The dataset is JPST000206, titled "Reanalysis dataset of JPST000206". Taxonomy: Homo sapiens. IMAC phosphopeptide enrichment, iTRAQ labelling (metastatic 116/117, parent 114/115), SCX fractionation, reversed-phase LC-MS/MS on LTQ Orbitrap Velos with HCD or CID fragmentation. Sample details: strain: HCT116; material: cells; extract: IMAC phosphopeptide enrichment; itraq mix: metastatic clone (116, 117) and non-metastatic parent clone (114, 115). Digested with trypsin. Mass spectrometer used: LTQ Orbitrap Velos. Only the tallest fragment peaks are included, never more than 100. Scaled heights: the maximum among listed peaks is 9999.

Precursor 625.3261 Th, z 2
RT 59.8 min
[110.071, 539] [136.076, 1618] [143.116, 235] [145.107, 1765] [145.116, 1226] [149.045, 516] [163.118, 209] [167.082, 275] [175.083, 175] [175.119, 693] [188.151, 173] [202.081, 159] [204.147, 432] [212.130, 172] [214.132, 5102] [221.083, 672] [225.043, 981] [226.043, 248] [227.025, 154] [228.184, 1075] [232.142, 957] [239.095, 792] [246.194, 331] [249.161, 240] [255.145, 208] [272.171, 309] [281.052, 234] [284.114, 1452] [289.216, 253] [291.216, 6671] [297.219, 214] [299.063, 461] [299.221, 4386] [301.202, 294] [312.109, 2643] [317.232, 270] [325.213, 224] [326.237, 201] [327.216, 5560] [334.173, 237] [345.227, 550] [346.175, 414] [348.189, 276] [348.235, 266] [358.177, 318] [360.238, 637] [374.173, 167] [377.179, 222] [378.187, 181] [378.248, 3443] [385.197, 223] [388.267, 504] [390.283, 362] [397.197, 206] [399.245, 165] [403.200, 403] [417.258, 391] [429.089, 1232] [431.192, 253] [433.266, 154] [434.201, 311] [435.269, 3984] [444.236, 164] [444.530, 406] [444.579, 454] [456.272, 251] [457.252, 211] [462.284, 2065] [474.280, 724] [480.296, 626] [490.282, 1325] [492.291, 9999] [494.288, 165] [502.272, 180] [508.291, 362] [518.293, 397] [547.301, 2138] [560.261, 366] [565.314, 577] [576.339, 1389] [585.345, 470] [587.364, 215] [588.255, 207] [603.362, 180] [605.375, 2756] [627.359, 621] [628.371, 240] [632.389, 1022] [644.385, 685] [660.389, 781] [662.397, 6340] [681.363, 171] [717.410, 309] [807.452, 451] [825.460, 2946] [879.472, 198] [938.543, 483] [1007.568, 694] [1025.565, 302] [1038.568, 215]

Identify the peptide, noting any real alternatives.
{"(+144.10)-S(+79.97)LYGLGGSK(+144.10)": "99%"}

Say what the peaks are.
{"y(4)": 492.29, "y(1)": 291.22, "y(6)": 662.40, "b(2)-H3PO4": 327.22, "y(3)": 435.27, "y(2)": 378.25, "y(7)": 825.46, "y(5)": 605.38, "b(1)": 312.11, "b(4)-H3PO4": 547.30, "whole tag": 145.11, "Imm-Y": 136.08, "a(1)": 284.11, "p-H3PO4++": 576.34, "b(3)-H3PO4": 490.28, "b(5)-H3PO4": 660.39, "y(4)-H2O": 474.28, "y(6)-H2O": 644.39, "y(2)-H2O": 360.24, "y(8)": 938.54, "y(7)-H2O": 807.45, "y(3)-H2O": 417.26, "a(3)": 560.26, "b(6)-H3PO4": 717.41, "LYG internal": 334.17, "y(5)-H2O": 587.36, "b(3)": 588.26, "a(2)": 397.20, "GGS internal": 202.08}

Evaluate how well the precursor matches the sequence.
Theory gives m/z 625.3252; the error is then +1.4 ppm.